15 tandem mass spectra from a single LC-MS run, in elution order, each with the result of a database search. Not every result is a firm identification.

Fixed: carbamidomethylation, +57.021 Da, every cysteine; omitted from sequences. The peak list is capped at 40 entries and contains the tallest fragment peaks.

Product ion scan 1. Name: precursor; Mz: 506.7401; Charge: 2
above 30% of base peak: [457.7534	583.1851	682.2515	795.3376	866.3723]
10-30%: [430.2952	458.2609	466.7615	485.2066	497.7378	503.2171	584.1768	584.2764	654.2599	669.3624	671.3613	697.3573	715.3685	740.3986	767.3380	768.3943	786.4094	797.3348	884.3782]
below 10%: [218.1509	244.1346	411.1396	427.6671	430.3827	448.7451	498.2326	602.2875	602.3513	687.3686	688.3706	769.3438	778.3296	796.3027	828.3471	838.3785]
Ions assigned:
218.1509 y2 +AK
430.2952 y4 +VL
602.3513 y6 +GD
769.3438 y7 +S(+79.97)
411.1396 b3 +SRS(+79.97)
583.1851 b5 +GD
682.2515 b6 +V
795.3376 b7 +L
866.3723 b8 +A
671.3613 y7-H3PO4
485.2066 b5-H3PO4
584.2764 b6-H3PO4
697.3573 b7-H3PO4
768.3943 b8-H3PO4
654.2599 a6
767.3380 a7
838.3785 a8
457.7534 prec-H3PO4^2+
497.7378 prec-H2O^2+
498.2326 prec-NH3^2+
Rank 1: SRS(+79.97)GDVLAK 98%

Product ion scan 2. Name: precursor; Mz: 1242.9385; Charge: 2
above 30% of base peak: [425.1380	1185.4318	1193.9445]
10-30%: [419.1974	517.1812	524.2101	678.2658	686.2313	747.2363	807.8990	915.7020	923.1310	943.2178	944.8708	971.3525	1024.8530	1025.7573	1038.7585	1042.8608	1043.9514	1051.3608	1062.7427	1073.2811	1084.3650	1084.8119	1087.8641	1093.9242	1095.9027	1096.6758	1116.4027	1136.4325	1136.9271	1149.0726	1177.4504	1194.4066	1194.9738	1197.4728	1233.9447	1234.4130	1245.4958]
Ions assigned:
1185.4318 y22^2+
425.1380 b4
524.2101 b5 +V
517.1812 y4-NH3
747.2363 y6-NH3
1194.4066 y11-NH3
1136.4325 y22-H3PO4^2+
1024.8530 b20-H2O^2+
1193.9445 prec-H3PO4^2+
1233.9447 prec-H2O^2+
1234.4130 prec-NH3^2+
1136.9271 y22-H3PO4^2+ 13C
Rank 1: DGDHVCS(+79.97)PTGPASSSGEDDDEDR 15% / DGDHVCSPTGPASS(+79.97)SGEDDDEDR 15% / DGDHVCSPTGPASSS(+79.97)GEDDDEDR 15% / DGDHVCSPTGPAS(+79.97)SSGEDDDEDR 10%

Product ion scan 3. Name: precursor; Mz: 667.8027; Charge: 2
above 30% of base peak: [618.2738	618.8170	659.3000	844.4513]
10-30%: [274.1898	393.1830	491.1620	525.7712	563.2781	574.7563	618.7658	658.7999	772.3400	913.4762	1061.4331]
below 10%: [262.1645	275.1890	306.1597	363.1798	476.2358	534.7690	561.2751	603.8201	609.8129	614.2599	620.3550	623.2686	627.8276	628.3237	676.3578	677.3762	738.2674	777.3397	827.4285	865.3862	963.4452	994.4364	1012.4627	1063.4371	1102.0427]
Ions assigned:
274.1898 y2 +VR
563.2781 y5 +SSD
676.3578 y6 +L
844.4513 y8 +PA
574.7563 y10^2+ +HS(+79.97)
618.2738 y11^2+ +S
491.1620 b4
772.3400 b7 +PAL
1061.4331 b10 +SSD
827.4285 y8-NH3
913.4762 y9-H3PO4
994.4364 y9-NH3
525.7712 y10-H3PO4^2+
306.1597 b3-H2O
393.1830 b4-H3PO4
561.2751 b6-H3PO4
963.4452 b10-H3PO4
618.8170 prec-H3PO4^2+
658.7999 prec-H2O^2+
659.3000 prec-NH3^2+
Rank 1: VSHS(+79.97)PALSSDVR 99%

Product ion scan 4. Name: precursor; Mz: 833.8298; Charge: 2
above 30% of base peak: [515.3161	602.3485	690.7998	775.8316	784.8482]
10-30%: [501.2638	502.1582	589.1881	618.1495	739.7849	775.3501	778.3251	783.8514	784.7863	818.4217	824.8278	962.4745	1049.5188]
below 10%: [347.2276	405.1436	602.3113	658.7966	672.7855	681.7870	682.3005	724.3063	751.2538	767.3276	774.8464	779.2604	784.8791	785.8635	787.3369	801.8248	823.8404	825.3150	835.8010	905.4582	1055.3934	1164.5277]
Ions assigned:
347.2276 y3 +SLK
515.3161 y5 +PA
602.3485 y6 +S
818.4217 y8 +SE
905.4582 y9 +S
962.4745 y10 +G
1164.5277 y12 +DS
739.7849 y14^2+ +S(+79.97)M(+15.99)
618.1495 b5
690.7998 y14-H3PO4^2+
405.1436 b4-H3PO4
751.2538 b8-H3PO4
801.8248 prec-CH4SO^2+
824.8278 prec-H2O^2+
825.3150 prec-NH3^2+
Rank 1: STS(+79.97)M(+15.99)DSGSSESPASLK 95%

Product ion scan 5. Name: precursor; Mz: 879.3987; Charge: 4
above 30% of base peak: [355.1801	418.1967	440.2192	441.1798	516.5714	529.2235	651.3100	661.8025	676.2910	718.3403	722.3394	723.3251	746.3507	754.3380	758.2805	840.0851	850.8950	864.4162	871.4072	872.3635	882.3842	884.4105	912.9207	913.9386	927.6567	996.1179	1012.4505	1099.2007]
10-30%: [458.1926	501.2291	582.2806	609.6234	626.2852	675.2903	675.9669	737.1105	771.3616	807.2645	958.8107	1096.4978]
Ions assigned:
871.4072 y17^2+
1012.4505 y19^2+ +TT(+79.97)
675.2903 y19^3+
996.1179 y29^3+
458.1926 b4
529.2235 b5 +A
626.2852 b6 +P
754.3380 b7 +Q
882.3842 b8 +Q
912.9207 y18-H3PO4^2+
501.2291 a5
651.3100 int PQQPEA
Rank 1: AQEEAPQQPEAAAAVTT(+79.97)PVTPAGHGHPEANSNEK 50%

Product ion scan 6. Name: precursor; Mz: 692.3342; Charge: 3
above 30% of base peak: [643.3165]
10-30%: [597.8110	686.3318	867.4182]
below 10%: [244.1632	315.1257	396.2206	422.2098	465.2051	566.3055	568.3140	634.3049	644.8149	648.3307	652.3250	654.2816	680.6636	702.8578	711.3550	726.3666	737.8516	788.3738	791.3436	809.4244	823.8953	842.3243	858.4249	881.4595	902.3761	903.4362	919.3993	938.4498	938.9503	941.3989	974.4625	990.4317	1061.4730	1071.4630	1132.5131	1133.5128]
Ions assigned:
244.1632 y2 +PK
654.2816 y6
791.3436 y7 +H
919.3993 y8 +Q
990.4317 y9 +A
1061.4730 y10 +A
1132.5131 y11 +A
737.8516 y14^2+ +QTI
788.3738 y15^2+ +T
823.8953 y16^2+ +A
867.4182 y17^2+ +S
938.4498 y19^2+ +AA
711.3550 b15^2+
902.3761 y8-NH3
686.3318 prec-H2O^3+
938.9503 y19^2+ 13C
1133.5128 y11 13C
Rank 1: QAAASATQTIAAAQHAAST(+79.97)PK 60% / QAAASATQTIAAAQHAAS(+79.97)TPK 40%

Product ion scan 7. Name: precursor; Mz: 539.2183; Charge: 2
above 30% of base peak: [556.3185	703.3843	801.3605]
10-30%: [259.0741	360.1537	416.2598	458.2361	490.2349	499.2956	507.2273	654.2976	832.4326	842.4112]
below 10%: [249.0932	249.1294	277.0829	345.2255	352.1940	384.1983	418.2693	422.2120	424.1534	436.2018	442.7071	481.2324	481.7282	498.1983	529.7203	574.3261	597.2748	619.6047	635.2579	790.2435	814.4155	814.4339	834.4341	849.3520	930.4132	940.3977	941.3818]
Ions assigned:
345.2255 y3 +GLR
416.2598 y4 +A
597.2748 y5 +T(+79.97)
654.2976 y6 +G
801.3605 y7 +F
930.4132 y8 +E
277.0829 b2 +M(+15.99)E
424.1534 b3 +F
790.2435 b7
499.2956 y5-H3PO4
556.3185 y6-H3PO4
703.3843 y7-H3PO4
352.1940 y7-H3PO4^2+
832.4326 y8-H3PO4
259.0741 b2-H2O
360.1537 b3-CH4SO
635.2579 b6-H3PO4
249.0932 a2
490.2349 prec-H3PO4^2+
507.2273 prec-CH4SO^2+
Rank 1: M(+15.99)EFGT(+79.97)AGLR 99%

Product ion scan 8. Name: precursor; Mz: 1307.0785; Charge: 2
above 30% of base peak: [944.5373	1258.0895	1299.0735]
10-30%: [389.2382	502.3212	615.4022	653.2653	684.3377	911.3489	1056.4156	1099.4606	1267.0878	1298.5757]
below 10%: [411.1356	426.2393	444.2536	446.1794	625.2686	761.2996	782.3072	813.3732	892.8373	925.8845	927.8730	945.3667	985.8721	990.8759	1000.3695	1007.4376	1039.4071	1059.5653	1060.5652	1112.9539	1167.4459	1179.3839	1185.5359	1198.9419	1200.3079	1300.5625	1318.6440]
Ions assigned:
389.2382 y3 +LEK
502.3212 y4 +I
615.4022 y5 +L
944.5373 y9
1059.5653 y10 +D
411.1356 b3 +SRS(+79.97)
653.2653 b5 +IE
782.3072 b6 +E
911.3489 b7 +E
1039.4071 b8 +Q
1056.4156 b18^2+
1112.9539 b19^2+ +I
426.2393 b4-H3PO4
684.3377 b6-H3PO4
813.3732 b7-H3PO4
990.8759 b17-H2O^2+
1007.4376 b18-H3PO4^2+
625.2686 a5
1258.0895 prec-H3PO4^2+
1298.5757 prec-NH3^2+
1299.0735 prec-NH3^2+ 13C
Rank 1: SRS(+79.97)IEEEQEQEEDGGSQLILEK 60% / S(+79.97)RSIEEEQEQEEDGGSQLILEK 35%

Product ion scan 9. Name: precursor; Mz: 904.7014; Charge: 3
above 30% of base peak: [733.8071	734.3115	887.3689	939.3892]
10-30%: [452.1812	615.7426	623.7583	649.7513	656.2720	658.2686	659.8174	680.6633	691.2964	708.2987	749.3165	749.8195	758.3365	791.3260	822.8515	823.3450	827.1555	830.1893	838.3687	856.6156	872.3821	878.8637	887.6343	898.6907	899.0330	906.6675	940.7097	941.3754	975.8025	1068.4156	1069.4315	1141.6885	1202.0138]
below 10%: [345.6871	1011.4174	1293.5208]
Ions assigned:
656.2720 y5
939.3892 y8 +PGE
1068.4156 y9 +E
649.7513 y11^2+ +TE
733.8071 y13^2+ +PA
791.3260 y14^2+ +D
1011.4174 y18^2+
691.2964 b6
452.1812 b8^2+ +PD
623.7583 b11^2+ +VED
758.3365 b14^2+ +PAT
822.8515 b15^2+ +E
887.3689 b16^2+ +E
345.6871 b7-H3PO4^2+
749.3165 b14-H2O^2+
749.8195 b14-NH3^2+
838.3687 b16-H3PO4^2+
878.8637 b16-NH3^2+
898.6907 prec-H2O^3+
899.0330 prec-NH3^3+
734.3115 y13^2+ 13C
Rank 1: GNRS(+79.97)PVPDVEDPATEEPGESFCDK 90%

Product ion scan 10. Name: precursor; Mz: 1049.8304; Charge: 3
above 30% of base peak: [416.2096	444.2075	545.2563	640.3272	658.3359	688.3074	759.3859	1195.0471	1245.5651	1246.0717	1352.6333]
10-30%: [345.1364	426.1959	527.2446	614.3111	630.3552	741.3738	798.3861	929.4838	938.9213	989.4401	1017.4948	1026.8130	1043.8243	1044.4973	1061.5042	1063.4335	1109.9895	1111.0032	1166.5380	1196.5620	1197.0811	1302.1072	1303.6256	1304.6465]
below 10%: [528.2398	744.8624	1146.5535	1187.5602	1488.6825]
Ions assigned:
1063.4335 y9
688.3074 y12^2+ +PSK
1488.6825 y13 +L
1109.9895 y20^2+
1166.5380 y21^2+ +I
1195.0471 y22^2+ +G
1245.5651 y23^2+ +T
1302.1072 y24^2+ +L
1352.6333 y25^2+ +T
345.1364 b4
444.2075 b5 +V
545.2563 b6 +T
658.3359 b7 +L
759.3859 b8 +T
929.4838 b10 +GI
426.1959 b5-H2O
527.2446 b6-H2O
640.3272 b7-H2O
741.3738 b8-H2O
798.3861 b9-H2O
416.2096 a5
1043.8243 prec-H2O^3+
Rank 1: ATDGVTLTGINQTGDQSLPSKPSSVSSY(+79.97)EK 85%

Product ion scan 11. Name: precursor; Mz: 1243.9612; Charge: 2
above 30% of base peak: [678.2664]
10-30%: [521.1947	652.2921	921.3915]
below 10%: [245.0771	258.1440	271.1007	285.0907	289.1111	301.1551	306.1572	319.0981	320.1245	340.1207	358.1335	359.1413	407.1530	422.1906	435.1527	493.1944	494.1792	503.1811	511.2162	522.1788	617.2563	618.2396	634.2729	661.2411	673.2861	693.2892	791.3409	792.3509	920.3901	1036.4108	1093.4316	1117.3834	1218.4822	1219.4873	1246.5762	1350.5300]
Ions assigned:
306.1572 y2 +MR
678.2664 y5 +PCD
791.3409 y6 +L
920.3901 y7 +E
289.1111 b3 +SNS
652.2921 b6 +SYL
661.2411 y5-NH3
1218.4822 y11-H3PO4
271.1007 b3-H2O
358.1335 b4-H2O
521.1947 b5-H2O
522.1788 b5-NH3
634.2729 b6-H2O
245.0771 int DE
258.1440 int LGS
Rank 1: SNSSYLGSDEMGS(+79.97)GDELPCDMR 85%

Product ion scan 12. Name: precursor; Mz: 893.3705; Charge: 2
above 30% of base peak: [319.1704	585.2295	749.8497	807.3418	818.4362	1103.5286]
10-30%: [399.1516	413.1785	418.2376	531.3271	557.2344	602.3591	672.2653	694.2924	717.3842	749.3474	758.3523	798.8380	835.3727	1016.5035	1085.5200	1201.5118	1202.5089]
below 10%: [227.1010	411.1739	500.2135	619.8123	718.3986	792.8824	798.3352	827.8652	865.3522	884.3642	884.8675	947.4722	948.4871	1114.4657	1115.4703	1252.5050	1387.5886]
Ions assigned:
319.1704 y3 +GSR
418.2376 y4 +V
531.3271 y5 +L
602.3591 y6 +A
717.3842 y7 +D
818.4362 y8 +T
947.4722 y9 +E
1114.4657 y10 +S(+79.97)
1201.5118 y11 +S
1387.5886 y12 +W
694.2924 y12^2+
807.3418 y14^2+ +PE
399.1516 b4
585.2295 b5 +W
672.2653 b6 +S
1016.5035 y10-H3PO4
1103.5286 y11-H3PO4
758.3523 y14-H3PO4^2+
798.3352 y14-H2O^2+
798.8380 y14-NH3^2+
557.2344 a5
884.3642 prec-H2O^2+
884.8675 prec-NH3^2+
227.1010 int PE
413.1785 int PEW
500.2135 int PEWS
1115.4703 y10 13C
1202.5089 y11 13C
Rank 1: GDPEWSS(+79.97)ETDALVGSR 99%

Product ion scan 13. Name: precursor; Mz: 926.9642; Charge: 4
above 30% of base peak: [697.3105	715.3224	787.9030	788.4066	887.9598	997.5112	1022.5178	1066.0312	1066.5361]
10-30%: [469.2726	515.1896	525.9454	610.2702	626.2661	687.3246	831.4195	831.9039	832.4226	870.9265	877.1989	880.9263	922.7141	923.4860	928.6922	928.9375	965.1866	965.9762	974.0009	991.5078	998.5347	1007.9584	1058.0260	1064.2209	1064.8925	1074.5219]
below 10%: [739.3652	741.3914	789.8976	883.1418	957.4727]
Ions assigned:
469.2726 y4
787.9030 y14^2+
831.4195 y15^2+ +S
887.9598 y16^2+ +L
923.4860 y17^2+ +A
974.0009 y18^2+ +T
997.5112 y28^3+
1064.2209 y30^3+ +SI
715.3224 b7
965.9762 b19^2+
1022.5178 b20^2+ +L
1066.0312 b21^2+ +S
697.3105 b7-H2O
870.9265 b17-H2O^2+
957.4727 b19-NH3^2+
687.3246 a7
922.7141 prec-NH3^4+
788.4066 y14^2+ 13C
1066.5361 b21^2+ 13C
Rank 1: AEQDASIPPGTHEALLQTALSPPPPPTRPVS(+79.97)PPQK 85%

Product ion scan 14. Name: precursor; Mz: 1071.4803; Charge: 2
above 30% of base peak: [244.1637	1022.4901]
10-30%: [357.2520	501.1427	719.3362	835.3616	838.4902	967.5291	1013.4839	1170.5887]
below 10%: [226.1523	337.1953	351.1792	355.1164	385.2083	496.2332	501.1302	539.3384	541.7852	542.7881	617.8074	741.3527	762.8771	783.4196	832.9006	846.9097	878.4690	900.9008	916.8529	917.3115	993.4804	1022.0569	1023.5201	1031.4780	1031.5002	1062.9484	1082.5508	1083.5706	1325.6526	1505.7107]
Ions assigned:
244.1637 y2 +PK
357.2520 y3 +I
719.3362 y6 +CSD
539.3384 b5
838.4902 b7 +WL
967.5291 b8 +E
1082.5508 b9 +D
541.7852 b9^2+
226.1523 y2-H2O
337.1953 b3-H2O
1325.6526 b12-H3PO4
900.9008 b16-H3PO4^2+
1022.4901 prec-H3PO4^2+
1062.9484 prec-NH3^2+
Rank 1: RPTLAWLEDS(+79.97)SSCSDIPK 35% / RPTLAWLEDSSS(+79.97)CSDIPK 35% / RPTLAWLEDSS(+79.97)SCSDIPK 15%

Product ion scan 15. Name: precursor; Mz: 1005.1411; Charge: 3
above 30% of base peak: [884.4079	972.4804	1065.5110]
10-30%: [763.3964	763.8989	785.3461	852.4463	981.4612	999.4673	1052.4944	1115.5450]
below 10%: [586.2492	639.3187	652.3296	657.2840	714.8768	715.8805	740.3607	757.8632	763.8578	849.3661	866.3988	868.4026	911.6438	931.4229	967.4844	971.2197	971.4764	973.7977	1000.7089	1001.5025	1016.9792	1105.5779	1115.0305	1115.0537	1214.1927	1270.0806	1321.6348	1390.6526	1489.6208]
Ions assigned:
852.4463 y7
1105.5779 y10 +GPV
714.8768 y13^2+ +PPE
763.3964 y14^2+ +P
1016.9792 y19^2+
1065.5110 y20^2+ +P
1115.0537 y21^2+ +V
586.2492 b7
657.2840 b8 +A
785.3461 b9 +Q
884.4079 b10 +V
981.4612 b11 +P
1052.4944 b12 +A
1321.6348 b15 +PTA
866.3988 b10-H2O
1390.6526 b16-H3PO4
972.4804 prec-H3PO4^3+
999.4673 prec-NH3^3+
763.8989 y14^2+ 13C
Rank 1: GPEGGSTAQVPAPTAS(+79.97)PPPEGPVLTFQSEK 85%

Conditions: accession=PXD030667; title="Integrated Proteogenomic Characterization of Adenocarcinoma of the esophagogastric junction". In terms of species, the sample is from Homo sapiens. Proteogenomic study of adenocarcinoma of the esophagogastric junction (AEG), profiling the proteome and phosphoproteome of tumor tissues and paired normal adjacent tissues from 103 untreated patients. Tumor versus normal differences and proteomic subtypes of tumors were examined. Cleaved with trypsin. What were the spectra measured on? autoflex.